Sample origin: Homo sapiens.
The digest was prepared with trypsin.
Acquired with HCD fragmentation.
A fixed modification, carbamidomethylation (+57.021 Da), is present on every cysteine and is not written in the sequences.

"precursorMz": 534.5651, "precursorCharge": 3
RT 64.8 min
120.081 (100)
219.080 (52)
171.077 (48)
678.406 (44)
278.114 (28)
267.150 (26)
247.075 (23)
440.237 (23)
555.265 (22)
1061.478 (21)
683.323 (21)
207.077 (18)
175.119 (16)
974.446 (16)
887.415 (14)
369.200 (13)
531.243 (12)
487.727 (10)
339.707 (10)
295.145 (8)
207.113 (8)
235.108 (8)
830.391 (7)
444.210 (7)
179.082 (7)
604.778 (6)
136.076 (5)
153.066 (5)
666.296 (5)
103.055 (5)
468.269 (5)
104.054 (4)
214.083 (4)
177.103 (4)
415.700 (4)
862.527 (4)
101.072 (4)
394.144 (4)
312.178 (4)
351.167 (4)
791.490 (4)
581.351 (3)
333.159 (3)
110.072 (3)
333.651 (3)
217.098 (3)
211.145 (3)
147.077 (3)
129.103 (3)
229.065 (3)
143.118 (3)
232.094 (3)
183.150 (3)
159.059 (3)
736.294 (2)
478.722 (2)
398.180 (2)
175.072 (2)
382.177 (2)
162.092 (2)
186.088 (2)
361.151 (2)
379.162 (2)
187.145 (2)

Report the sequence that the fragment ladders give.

Charge 3+ and m/z 534.5651 put the neutral mass of the precursor at 1600.673 Da.

In the y series, reading runs from the C-terminus and begins at water plus a proton (19.018):
y1 175.119: +156.101 = R
y2 312.178: +137.059 = H
y3 369.200: +57.022 = G
y4 440.237: +71.037 = A
y5 555.265: +115.028 = D
y6 683.323: +128.058 = Q
y7 830.391: +147.068 = F
y8 887.415: +57.024 = G
y9 974.446: +87.031 = S
y10 1061.478: +87.032 = S
Remaining mass between the last y ion and MH+: 540.20 = a stretch that the mass alone does not identify

With a proton (1.007) as the starting point, the b ladder from the N-terminus reads:
b2 247.075: +246.068 = a gap that could be D + M
b3 394.144: +147.069 = F

Given the precursor mass, the b ion at 394.144 and the y ion at 1061.478 break bonds that are 147.07 apart: F

So far the sequence reads [246.068 Da]FFSSGFQDAGHR, with masses in place of the unread parts.

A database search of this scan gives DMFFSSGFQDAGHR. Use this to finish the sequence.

Gap 246.068 -> DM (246.067)
The peptide's calculated mass is 1600.673 Da.

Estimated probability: 0.99
Explained peaks:
101.072 Q immonium
104.054 M immonium
110.072 H immonium
120.081 F immonium
147.077 int SS-CO
175.072 int SS
175.119 y1
207.113 int FS-CO
214.083 int SSG-H2O
217.098 int FS-H2O
219.080 a2
229.065 b2-H2O
232.094 int SSG
235.108 int FS
247.075 b2
267.150 int FF-CO
295.145 int FF
312.178 y2
333.159 y6-H2O^2
333.651 y6-NH3^2
369.200 y3
379.162 int FSSG
382.177 int FFS
394.144 b3
415.700 y7^2
440.237 y4
444.210 y8^2
478.722 y9-H2O^2
487.727 y9^2
531.243 y10^2
555.265 y5
604.778 y11^2
666.296 y6-NH3
683.323 y6
830.391 y7
887.415 y8
974.446 y9
1061.478 y10